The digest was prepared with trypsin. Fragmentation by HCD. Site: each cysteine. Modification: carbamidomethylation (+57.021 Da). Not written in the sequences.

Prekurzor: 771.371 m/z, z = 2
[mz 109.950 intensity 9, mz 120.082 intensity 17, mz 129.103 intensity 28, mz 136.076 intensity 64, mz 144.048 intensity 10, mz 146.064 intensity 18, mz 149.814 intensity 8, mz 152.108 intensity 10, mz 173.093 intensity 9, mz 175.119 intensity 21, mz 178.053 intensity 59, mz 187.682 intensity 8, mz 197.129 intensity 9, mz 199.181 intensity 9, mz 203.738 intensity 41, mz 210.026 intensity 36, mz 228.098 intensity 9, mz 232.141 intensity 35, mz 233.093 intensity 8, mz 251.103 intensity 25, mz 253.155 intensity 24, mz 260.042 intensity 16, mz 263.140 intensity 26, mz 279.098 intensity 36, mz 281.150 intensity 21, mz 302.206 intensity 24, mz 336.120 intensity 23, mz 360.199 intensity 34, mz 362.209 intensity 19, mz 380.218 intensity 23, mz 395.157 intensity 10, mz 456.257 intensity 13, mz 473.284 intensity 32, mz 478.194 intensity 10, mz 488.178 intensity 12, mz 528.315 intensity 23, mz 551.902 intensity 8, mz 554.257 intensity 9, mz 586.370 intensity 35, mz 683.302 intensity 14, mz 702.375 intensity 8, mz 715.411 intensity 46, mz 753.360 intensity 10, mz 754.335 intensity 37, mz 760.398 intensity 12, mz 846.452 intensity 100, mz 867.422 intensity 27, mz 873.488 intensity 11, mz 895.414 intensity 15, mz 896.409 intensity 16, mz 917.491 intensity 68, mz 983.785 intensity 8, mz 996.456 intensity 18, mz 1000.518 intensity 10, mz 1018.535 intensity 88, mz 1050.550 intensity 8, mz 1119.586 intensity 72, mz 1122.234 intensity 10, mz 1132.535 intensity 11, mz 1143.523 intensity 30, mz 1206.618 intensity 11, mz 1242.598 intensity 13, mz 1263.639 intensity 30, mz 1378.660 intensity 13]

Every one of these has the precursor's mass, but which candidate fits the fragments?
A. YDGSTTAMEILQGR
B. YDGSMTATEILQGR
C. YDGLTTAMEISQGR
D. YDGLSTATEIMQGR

YDGSTTAMEILQGR, labeled A.

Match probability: 0.99
Fragment assignments: 136.076 Y immonium, 173.093 int. TA, 175.119 y1, 232.141 y2, 251.103 a2, 279.098 b2, 336.120 b3, 360.199 y3, 456.257 y4-NH3, 473.284 y4, 586.370 y5, 715.411 y6, 846.452 y7, 917.491 y8, 1000.518 y9-H2O, 1018.535 y9, 1119.586 y10, 1206.618 y11, 1263.639 y12, 1378.660 y13